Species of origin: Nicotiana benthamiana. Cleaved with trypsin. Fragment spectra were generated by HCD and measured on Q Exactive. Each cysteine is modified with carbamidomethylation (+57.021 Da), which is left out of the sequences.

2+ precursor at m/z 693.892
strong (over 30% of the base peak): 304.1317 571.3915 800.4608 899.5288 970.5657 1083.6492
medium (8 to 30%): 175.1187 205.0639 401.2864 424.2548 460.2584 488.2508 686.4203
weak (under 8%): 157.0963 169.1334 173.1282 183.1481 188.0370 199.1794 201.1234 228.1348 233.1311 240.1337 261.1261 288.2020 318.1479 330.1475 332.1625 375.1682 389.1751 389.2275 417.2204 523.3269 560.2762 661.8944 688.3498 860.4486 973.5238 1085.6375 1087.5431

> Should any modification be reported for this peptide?
The answer is yes: oxidation on M3.

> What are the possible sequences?
VGM[Oxidation]IAVNDGILLR
Confidence in the match: 99%

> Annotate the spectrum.
970.5657 y9; 899.5288 y8; 800.4608 y7; 304.1317 b3; 1083.6492 y10; 571.3915 y5; 175.1187 y1; 205.0639 internal-GM[Oxidation]; 488.2508 b5; 686.4203 y6; 424.2548 b5-CH4SO; 460.2584 a5; 401.2864 y3; 233.1311 internal-M[Oxidation]I-CO; 318.1479 internal-GM[Oxidation]I; 661.8944 precursor-CH4SO++; 157.0963 b2; 240.1337 b3-CH4SO; 261.1261 internal-M[Oxidation]I; 332.1625 internal-M[Oxidation]IA; 288.2020 y2; 417.2204 b4

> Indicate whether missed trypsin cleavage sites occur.
Missed cleavages: none.

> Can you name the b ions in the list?
b2, b3, b4 and b5.

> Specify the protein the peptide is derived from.
Farnesyl pyrophosphate synthase 1-like (LOC104216370, A0A1U7V9H7, Nicotiana sylvestris), residues 114 to 126; it is shared, with other genes numbering 4.

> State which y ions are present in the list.
y1, y2, y3, y5, y6, y7, y8, y9 and y10.